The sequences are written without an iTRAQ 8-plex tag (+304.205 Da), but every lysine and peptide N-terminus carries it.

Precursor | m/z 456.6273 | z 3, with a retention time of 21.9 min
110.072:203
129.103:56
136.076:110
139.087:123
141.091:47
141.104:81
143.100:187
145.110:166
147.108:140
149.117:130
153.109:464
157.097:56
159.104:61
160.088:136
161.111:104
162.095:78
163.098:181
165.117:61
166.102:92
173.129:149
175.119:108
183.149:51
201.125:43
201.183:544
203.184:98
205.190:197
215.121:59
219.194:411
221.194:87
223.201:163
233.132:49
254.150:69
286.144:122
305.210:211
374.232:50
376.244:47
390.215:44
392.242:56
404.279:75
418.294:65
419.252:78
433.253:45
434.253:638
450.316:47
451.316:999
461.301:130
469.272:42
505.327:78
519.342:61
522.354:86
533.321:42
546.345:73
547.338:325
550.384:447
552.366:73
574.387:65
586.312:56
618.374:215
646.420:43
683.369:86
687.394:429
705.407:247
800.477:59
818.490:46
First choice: EIASIVK 98%
Modifications: only the fixed ones
Calculated mass: 1366.8645 Da
Precursor error: -3.3 ppm
Bonds covered: 6 of 6
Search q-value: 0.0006
Measured neutral mass: 1366.860 Da
Residues the ladder does not order: none
Assigned peaks: whole tag 305.21, b1 434.25, y1 451.32, a2 519.34, b2 547.34, y2 550.38, b3 618.37, b4-H2O 687.39, b4 705.41, b5-H2O 800.48, b5 818.49

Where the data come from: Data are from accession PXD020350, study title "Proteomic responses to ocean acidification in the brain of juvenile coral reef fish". The sample was taken from Acanthochromis polyacanthus. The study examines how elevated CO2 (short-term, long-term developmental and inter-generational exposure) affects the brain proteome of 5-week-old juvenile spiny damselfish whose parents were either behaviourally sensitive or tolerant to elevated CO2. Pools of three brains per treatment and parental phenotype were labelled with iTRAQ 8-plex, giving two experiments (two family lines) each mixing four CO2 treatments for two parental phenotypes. Experimental condition: material: whole brain; time: juvenile, 5 weeks old; extract: protein, tryptic peptides, SCX fractionated; mixed channels: control and elevated CO2 (short-term, long-term, inter-generational) for sensitive and tolerant parental phenotypes. The digestion used trypsin. Measurements were performed with Q Exactive HF as the instrument.